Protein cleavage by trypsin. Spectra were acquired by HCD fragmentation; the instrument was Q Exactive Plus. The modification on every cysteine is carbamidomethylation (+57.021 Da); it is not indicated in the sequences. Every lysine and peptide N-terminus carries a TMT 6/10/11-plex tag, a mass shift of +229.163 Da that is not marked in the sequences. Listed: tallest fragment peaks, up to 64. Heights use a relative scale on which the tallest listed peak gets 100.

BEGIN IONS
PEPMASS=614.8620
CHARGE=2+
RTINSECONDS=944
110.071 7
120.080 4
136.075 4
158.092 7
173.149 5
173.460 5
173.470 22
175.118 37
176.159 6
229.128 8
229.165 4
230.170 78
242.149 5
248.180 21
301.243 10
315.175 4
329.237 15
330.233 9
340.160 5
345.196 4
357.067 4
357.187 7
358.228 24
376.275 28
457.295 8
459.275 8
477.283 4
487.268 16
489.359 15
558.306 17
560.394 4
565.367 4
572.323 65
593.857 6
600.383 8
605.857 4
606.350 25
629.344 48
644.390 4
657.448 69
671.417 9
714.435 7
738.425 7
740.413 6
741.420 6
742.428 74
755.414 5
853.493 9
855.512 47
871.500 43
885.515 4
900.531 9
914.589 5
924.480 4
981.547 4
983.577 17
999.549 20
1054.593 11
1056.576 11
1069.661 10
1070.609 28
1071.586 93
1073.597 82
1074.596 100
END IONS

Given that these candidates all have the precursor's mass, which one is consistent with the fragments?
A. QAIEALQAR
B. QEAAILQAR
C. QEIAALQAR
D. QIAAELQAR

QEAAILQAR, labeled B. A count of matched b and y ions gives 7 for A, 11 for B, 8 for C and 7 for D.

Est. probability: 99%
Annotated peaks:
158.092 y1-NH3
175.118 y1
229.128 y2-NH3
230.170 whole tag
330.233 a1
357.187 y3-NH3
358.228 b1
459.275 a2
487.268 b2
558.306 b3
600.383 y5
605.857 parent-H2O++
606.350 parent-NH3++
629.344 b4
671.417 y6
714.435 a5
742.428 b5
853.493 y8-H2O
855.512 b6
871.500 y8
983.577 b7